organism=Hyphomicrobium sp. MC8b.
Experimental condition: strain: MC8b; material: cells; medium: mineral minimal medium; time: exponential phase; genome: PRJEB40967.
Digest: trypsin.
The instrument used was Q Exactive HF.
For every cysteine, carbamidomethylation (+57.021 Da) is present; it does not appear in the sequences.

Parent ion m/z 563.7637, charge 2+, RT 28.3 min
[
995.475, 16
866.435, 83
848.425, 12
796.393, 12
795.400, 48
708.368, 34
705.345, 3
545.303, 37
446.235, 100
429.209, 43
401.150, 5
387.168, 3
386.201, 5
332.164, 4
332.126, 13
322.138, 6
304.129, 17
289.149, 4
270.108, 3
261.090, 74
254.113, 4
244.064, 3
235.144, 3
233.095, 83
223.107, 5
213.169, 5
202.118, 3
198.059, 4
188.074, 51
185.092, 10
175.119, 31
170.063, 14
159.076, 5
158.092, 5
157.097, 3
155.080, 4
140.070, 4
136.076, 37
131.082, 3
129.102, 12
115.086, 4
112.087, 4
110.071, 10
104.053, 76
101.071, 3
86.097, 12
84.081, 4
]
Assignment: none found
Neutral mass: 1125.513 Da